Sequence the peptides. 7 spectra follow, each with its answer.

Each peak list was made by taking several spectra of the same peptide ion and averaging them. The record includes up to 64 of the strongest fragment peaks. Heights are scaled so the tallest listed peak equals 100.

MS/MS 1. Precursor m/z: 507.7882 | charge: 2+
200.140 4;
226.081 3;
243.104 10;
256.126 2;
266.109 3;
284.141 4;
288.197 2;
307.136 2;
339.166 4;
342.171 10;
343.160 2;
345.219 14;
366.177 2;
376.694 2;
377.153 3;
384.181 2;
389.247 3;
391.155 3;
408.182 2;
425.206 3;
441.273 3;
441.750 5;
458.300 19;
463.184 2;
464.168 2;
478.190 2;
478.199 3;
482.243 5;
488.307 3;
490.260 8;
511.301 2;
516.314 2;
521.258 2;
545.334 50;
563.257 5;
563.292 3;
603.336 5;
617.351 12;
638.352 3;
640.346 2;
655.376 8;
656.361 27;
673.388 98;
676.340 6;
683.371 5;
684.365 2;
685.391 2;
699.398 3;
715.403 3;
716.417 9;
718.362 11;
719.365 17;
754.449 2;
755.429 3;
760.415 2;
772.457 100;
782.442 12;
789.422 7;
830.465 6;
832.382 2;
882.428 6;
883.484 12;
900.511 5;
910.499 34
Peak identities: 288.197 = y2, 345.219 = y3, 458.300 = y4, 545.334 = y5, 673.388 = y6, 772.457 = y7, 900.511 = y8, 243.104 = b2, 342.171 = b3, 441.273 = y4-NH3, 655.376 = y6-H2O, 656.361 = y6-NH3, 754.449 = y7-H2O, 755.429 = y7-NH3, 883.484 = y8-NH3, 441.750 = y8-H2O^2, 226.081 = b2-NH3
Candidate: NQVQSLGLR, 0.99
PTMs: none
Molecular formula: C42H75N15O14

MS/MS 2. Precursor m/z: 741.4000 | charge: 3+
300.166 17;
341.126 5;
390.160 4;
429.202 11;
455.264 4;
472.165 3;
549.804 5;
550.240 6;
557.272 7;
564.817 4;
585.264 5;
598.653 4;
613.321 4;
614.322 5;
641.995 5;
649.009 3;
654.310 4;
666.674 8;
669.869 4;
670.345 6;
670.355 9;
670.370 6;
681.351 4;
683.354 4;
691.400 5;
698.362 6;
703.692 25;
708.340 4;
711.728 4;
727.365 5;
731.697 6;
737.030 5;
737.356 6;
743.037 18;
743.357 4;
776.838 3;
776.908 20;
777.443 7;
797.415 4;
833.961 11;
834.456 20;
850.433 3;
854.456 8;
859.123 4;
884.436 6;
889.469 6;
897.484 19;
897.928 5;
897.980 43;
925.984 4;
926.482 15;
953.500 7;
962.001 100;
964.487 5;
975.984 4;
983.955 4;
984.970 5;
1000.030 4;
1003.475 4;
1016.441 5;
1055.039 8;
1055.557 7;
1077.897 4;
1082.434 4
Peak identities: 613.321 = y10^2, 669.869 = y11^2, 727.365 = y12^2, 776.908 = y13^2, 897.484 = y15^2, 598.653 = y15^3, 962.001 = y16^2, 1055.039 = y17^2, 703.692 = y17^3, 300.166 = b2, 429.202 = b3, 557.272 = b4, 670.355 = b5, 884.436 = b7, 953.500 = y16-NH3^2, 670.370 = y11^2 13C, 1055.557 = y17^2 13C
Candidate: LWEQIVDLTYKPSFDIVR, 0.90
PTMs: none
Molecular formula: C105H160N24O29

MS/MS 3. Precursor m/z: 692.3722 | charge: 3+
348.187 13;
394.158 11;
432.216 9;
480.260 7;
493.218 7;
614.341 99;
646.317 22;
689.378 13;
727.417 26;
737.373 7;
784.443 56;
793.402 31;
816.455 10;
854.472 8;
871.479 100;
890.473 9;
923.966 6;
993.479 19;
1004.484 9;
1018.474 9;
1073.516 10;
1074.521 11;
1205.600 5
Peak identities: 614.341 = y6, 727.417 = y7, 784.443 = y8, 871.479 = y9, 348.187 = b3, 689.378 = b6, 1004.484 = b9, 1073.516 = b10-H2O, 1074.521 = b10-H2O 13C
Candidate: LSFLDLSNNSLSGLPAELGK, 0.90
PTMs: none
Molecular formula: C92H151N23O31

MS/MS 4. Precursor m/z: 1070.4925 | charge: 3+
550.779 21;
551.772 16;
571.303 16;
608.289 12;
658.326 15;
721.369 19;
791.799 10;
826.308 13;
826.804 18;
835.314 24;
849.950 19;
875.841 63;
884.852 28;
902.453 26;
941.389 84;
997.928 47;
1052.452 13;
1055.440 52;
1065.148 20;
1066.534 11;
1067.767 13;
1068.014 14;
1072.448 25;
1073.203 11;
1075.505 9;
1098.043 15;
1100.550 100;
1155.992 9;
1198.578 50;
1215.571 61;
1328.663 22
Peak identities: 571.303 = y5, 658.326 = y6, 902.453 = y8, 1100.550 = y10, 550.779 = y10^2, 1215.571 = y11, 608.289 = y11^2, 1328.663 = y12, 721.369 = y13^2, 849.950 = y16^2, 791.799 = b13^2, 835.314 = b14^2, 884.852 = b15^2, 941.389 = b16^2, 997.928 = b17^2, 1055.440 = b18^2, 826.308 = b14-H2O^2, 875.841 = b15-H2O^2, 826.804 = b14-H2O^2 13C
Candidate: MLFHDC[Carbamidomethyl]FVEGC[Carbamidomethyl]DASVLLDPTPFSPTPEK, 0.90
PTMs: carbamidomethylation on C6 and carbamidomethylation on C11
Molecular formula: C143H213N33O45S3
From protein: Peroxidase 2 (PER2, Q9FEQ8)
Taxon: Zea mays

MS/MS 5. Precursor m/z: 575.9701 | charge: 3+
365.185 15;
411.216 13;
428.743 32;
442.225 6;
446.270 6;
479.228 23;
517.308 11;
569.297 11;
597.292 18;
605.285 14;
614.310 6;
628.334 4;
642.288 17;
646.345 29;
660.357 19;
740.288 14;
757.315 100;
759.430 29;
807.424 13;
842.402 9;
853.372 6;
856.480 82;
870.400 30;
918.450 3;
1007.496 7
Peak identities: 446.270 = y3, 517.308 = y4, 646.345 = y5, 759.430 = y6, 856.480 = y7, 428.743 = y7^2, 365.185 = b3, 479.228 = b4, 642.288 = b5, 757.315 = b6, 870.400 = b7, 605.285 = b10^2, 628.334 = y5-H2O, 740.288 = b6-NH3, 853.372 = b7-NH3, 842.402 = a7, 411.216 = int(PLEA), 597.292 = int(PLEAW)
Candidate: NHINYDIPLEAWIK, 0.99
PTMs: none
Molecular formula: C81H120N20O22

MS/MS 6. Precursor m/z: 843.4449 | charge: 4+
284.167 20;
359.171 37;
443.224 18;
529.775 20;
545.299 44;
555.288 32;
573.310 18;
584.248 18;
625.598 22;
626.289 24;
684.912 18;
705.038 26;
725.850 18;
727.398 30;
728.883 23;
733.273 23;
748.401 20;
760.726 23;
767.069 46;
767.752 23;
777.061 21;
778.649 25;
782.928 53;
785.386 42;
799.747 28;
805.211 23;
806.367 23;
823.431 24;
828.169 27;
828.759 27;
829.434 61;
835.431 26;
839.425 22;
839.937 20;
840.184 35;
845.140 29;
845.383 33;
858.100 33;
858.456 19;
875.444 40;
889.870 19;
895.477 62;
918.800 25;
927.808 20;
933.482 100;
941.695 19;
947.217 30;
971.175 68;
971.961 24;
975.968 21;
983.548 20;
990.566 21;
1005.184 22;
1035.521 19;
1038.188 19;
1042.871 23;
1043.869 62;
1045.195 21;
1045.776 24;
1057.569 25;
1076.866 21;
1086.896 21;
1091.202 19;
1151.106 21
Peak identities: 284.167 = y2, 990.566 = y8, 799.747 = y21^3, 828.759 = y22^3, 895.477 = y24^3, 933.482 = y25^3, 971.175 = y26^3, 1042.871 = y28^3, 359.171 = b3, 573.310 = b5, 555.288 = b5-H2O, 971.961 = b18-H2O^2, 545.299 = a5, 443.224 = int(NTIN)
Candidate: LMNTINLSSVADPHRPVDGYSITLLHEIHK, 0.90
PTMs: none
Molecular formula: C149H240N42O45S

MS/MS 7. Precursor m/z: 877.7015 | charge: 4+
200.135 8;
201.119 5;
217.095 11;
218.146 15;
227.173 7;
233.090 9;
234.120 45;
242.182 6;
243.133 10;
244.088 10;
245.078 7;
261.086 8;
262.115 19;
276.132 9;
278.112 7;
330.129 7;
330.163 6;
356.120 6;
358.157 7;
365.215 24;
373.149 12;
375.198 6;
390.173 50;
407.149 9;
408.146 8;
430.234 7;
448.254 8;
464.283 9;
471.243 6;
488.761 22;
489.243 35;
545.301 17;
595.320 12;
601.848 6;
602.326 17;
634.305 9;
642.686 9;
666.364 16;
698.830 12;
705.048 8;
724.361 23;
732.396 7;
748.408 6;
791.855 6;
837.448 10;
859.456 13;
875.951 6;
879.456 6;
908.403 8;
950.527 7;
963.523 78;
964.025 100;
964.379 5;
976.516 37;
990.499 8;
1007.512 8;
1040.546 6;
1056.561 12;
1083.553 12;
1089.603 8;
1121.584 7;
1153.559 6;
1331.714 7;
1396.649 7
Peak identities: 218.146 = y2, 365.215 = y3, 464.283 = y4, 595.320 = y5, 724.361 = y6, 837.448 = y7, 950.527 = y8, 963.523 = y16^2, 642.686 = y16^3, 1056.561 = y17^2, 262.115 = b2, 390.173 = b3, 489.243 = b4, 602.326 = b5, 859.456 = b7, 430.234 = b7^2, 990.499 = b8, 1153.559 = b9, 634.305 = b10^2, 1396.649 = b11, 698.830 = b11^2, 791.855 = b12^2, 200.135 = y2-H2O, 201.119 = y2-NH3, 373.149 = b3-NH3, 234.120 = a2, 227.173 = int(LL), 233.090 = int(EM-CO), 242.182 = int(LK), 243.133 = int(LE), 244.088 = int(NE), 261.086 = int(EM), 276.132 = int(FQ), 278.112 = int(YN), 330.163 = int(TLD), 375.198 = int(FQV), 407.149 = int(YNE), 471.243 = int(DLLE), 748.408 = int(PFFRVT), 964.025 = y16^2 13C
Candidate: NFQVLKEMYNEWPFFRVTLDLLEMVFAK, 0.99
PTMs: none
Molecular formula: C167H247N37O42S2
From protein: Phosphoenolpyruvate carboxylase 1 (PEP1, P04711)
Taxon: Zea mays

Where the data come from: The origin of the sample is Zea mays. Note that fragmentation was by CID.